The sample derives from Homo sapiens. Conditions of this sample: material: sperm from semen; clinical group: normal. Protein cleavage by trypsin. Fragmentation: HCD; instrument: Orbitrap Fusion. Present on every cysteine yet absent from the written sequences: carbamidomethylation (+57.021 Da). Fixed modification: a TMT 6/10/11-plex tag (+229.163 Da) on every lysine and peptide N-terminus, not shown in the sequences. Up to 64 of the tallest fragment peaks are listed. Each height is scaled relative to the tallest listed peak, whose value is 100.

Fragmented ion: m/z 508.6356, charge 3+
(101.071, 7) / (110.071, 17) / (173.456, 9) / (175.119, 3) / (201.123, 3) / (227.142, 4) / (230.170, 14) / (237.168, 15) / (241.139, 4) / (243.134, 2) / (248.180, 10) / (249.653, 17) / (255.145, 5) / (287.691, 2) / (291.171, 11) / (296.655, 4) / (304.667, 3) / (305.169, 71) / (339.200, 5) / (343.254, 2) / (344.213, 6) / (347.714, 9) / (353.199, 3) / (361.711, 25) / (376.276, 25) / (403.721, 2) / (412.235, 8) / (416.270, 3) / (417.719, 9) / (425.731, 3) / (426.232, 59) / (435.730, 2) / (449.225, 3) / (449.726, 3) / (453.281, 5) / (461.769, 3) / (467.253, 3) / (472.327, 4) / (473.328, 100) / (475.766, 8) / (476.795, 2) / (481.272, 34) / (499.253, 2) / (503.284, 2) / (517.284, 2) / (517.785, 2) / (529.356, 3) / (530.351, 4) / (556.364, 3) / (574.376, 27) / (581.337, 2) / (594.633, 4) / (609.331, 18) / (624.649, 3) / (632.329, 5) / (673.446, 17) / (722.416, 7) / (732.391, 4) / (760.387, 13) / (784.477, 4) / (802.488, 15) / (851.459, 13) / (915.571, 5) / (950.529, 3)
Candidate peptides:
1) NHQLEVTPK (0.99)
Theoretical neutral mass: 1522.8873 Da
Error: -1.5 ppm
Backbone bonds with an ion: 8 of 8
Protein match: Serine/threonine-protein kinase TAO3 (TAOK3, Q9H2K8)
Precursor neutral mass: 1522.885 Da
Peak annotations:
101.071: Imm-Q
110.071: Imm-H
201.123: internal VT
230.170: cleaved tag
237.168: y(2)^2+
241.139: b(2)^2+
243.134: internal LE
287.691: y(3)^2+
296.655: b(3)-NH3^2+
305.169: b(3)^2+
344.213: b(1)
353.199: b(4)-NH3^2+
361.711: b(4)^2+
376.276: y(1)
417.719: b(5)-NH3^2+
426.232: b(5)^2+
453.281: a(2)
467.253: b(6)-NH3^2+
473.328: y(2)
475.766: b(6)^2+
481.272: b(2)
517.284: b(7)-H2O^2+
517.785: b(7)-H2O^2+ isotope
556.364: y(3)-H2O
574.376: y(3)
581.337: a(3)
609.331: b(3)
673.446: y(4)
722.416: b(4)
784.477: y(5)-H2O
802.488: y(5)
851.459: b(5)
915.571: y(6)
950.529: b(6)